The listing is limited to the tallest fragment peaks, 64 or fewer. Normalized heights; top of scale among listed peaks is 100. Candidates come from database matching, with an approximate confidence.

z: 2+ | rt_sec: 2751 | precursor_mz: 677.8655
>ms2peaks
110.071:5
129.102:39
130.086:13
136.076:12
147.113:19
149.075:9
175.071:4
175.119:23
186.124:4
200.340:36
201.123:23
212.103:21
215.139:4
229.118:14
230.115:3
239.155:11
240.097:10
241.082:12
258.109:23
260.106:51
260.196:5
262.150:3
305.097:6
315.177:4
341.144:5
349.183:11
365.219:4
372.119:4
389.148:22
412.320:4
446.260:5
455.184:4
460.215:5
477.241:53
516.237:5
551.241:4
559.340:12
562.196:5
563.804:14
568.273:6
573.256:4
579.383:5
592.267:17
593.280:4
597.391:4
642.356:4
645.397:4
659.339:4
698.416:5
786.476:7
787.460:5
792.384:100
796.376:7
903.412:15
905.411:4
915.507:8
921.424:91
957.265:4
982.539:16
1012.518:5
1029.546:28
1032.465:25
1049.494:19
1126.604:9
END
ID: VEPNENLIDAIK (very strong)
Modifications: none
Elemental formula: C59H99N15O21
Calculated monoisotopic mass: 1353.7140 Da
Precursor error: +1.8 ppm
Cleavages seen: 8 of 11
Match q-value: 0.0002
Measured neutral mass: 1353.716 Da
Annotation:
129.102: y1-H2O
130.086: y1-NH3
147.113: y1
201.123: a2
229.118: b2
260.196: y2
446.260: y4
551.241: b5-H2O
559.340: y5
563.804: y10++
786.476: y7
796.376: b7
915.507: y8
1012.518: y9-NH3
1029.546: y9
1126.604: y10

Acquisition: The sample analysed here came from Apis mellifera. Nurse bee antennae homogenized in liquid nitrogen, urea/thiourea/CHAPS lysis, trypsin digestion, high pH reversed-phase fractionation into 7 fractions; nano-LC-MS/MS on Q Exactive HF with EASY-nLC 1200; label-free quantification in PEAKS. The digesting enzyme was trypsin.